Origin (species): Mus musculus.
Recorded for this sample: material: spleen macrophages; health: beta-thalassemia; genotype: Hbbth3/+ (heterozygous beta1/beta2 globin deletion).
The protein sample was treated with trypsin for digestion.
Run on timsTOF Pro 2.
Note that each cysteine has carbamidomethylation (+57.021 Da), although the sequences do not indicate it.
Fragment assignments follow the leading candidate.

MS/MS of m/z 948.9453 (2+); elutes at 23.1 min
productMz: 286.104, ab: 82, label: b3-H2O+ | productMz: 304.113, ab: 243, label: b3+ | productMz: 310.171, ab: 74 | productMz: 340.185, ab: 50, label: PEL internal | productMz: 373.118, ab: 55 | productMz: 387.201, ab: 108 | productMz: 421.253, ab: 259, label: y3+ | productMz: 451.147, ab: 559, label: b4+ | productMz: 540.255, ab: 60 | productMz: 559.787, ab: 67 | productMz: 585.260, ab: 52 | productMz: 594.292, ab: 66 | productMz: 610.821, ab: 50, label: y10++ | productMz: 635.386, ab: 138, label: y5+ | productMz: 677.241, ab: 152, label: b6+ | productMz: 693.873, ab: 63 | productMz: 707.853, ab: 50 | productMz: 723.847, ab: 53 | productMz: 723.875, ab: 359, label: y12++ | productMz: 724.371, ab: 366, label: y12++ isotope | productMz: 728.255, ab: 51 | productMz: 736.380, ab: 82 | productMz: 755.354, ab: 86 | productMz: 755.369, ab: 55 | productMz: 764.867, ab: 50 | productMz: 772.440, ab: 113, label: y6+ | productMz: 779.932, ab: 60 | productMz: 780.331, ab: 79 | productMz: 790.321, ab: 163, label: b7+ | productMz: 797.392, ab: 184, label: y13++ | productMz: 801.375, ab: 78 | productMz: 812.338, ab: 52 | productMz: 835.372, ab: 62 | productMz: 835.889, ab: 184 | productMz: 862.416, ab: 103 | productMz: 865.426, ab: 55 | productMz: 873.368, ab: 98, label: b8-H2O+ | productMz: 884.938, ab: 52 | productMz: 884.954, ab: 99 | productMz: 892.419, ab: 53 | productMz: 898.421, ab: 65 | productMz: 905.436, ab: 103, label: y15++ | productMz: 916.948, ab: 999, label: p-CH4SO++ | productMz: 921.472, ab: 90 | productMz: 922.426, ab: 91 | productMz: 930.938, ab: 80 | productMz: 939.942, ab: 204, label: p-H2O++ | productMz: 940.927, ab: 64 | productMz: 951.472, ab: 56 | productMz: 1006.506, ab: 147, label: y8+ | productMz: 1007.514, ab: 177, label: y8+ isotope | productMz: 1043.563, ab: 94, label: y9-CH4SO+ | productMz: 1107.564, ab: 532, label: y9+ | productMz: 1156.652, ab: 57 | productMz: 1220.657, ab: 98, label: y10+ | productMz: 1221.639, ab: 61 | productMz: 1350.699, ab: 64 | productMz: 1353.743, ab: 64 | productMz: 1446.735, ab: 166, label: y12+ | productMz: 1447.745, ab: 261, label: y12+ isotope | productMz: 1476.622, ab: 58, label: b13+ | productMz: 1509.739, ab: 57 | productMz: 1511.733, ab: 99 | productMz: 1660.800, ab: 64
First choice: SSEM(+15.99)PELTSM(+15.99)HTLFVR, 99%
PTMs: oxidation on M4 and oxidation on M10
Formula: C80H129N21O28S2
Calculated monoisotopic mass: 1895.8757 Da
Error: +0.2 ppm
Matched intensity: 67%
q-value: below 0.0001
Measured neutral mass: 1895.876 Da